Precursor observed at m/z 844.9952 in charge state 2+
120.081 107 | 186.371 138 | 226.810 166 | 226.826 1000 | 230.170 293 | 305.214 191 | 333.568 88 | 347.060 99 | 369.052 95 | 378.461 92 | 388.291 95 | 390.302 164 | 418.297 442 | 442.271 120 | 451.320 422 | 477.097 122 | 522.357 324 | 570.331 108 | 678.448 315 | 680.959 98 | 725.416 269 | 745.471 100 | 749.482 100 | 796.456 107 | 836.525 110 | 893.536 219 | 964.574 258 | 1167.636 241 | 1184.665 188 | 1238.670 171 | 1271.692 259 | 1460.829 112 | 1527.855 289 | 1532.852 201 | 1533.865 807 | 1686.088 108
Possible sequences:
* [TMTpro]-LSGYAGSAGVAK[TMTpro] [confident, 99%]
Formula: C63[13C]14H127N15[15N]4O22
Theoretical neutral mass: 1687.9754 Da
Mass error: +0.3 ppm
Matched intensity: 47%
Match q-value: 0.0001
Neutral mass: 1687.976 Da
Order taken from the database: G3-Y4, G9-V10
Matched peaks: 305.214 is intact tag; 390.302 is a1; 418.297 is b1; 451.320 is y1; 522.357 is y2; 678.448 is y4; 725.416 is b4; 749.482 is y5; 796.456 is b5; 836.525 is y6; 893.536 is y7; 964.574 is y8; 1167.636 is b10; 1184.665 is y10; 1238.670 is b11; 1271.692 is y11

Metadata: The peptides come from proteins digested with trypsin. Source instrument: Orbitrap Fusion Lumos.